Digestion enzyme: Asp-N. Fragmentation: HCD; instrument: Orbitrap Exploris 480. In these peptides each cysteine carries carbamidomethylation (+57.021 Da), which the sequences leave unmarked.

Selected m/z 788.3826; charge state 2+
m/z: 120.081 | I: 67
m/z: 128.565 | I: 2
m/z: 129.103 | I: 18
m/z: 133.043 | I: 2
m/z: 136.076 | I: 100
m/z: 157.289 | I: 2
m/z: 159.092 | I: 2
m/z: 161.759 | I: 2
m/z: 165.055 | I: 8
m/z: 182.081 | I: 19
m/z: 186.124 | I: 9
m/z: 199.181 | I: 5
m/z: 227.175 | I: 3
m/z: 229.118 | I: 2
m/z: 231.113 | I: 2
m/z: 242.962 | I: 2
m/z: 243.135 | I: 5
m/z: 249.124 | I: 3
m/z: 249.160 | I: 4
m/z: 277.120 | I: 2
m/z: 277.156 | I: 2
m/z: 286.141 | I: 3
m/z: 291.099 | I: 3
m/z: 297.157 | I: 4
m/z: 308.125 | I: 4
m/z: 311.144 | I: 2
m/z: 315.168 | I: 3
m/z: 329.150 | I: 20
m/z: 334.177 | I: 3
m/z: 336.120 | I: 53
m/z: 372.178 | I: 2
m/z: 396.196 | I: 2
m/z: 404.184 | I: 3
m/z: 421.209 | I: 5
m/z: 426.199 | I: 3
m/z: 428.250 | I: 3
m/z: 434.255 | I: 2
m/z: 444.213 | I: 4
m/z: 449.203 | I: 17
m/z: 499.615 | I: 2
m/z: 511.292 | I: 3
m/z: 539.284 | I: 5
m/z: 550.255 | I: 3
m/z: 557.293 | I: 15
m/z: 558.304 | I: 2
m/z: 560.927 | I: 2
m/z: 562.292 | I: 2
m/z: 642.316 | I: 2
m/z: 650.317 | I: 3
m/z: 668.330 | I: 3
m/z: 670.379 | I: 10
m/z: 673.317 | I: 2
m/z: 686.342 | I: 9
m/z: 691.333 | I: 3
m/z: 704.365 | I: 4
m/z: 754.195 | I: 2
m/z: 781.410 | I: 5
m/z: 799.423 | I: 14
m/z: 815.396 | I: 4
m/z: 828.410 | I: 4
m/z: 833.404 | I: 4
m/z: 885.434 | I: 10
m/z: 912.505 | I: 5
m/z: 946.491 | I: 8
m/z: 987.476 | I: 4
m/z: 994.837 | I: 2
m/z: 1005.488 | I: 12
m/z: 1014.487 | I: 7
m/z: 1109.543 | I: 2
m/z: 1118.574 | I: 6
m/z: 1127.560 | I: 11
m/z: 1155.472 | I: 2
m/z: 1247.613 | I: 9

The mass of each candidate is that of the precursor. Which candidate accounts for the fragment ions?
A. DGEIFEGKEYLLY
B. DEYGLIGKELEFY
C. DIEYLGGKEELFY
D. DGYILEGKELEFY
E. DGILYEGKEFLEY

The answer is D.

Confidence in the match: secure
Peak identities: 182.081 [y1], 329.150 [y2], 828.410 [y6], 885.434 [y7], 1014.487 [y8], 1127.560 [y9], 336.120 [b3], 449.203 [b4], 562.292 [b5], 691.333 [b6], 1005.488 [b9], 1118.574 [b10], 1247.613 [b11], 1109.543 [y9-18], 673.317 [b6-18], 987.476 [b9-18], 308.125 [a3], 421.209 [a4], 186.124 [int(GK)], 199.181 [int(IL-28)], 227.175 [int(IL)], 243.135 [int(LE)], 249.124 [int(EF-28)], 249.160 [int(YI-28)], 277.120 [int(EF)], 277.156 [int(YI)], 297.157 [int(EGK-18)], 315.168 [int(EGK)], 334.177 [int(GYI)], 372.178 [int(ELE)], 428.250 [int(LEGK)], 120.081 [immonium F], 136.076 [immonium Y]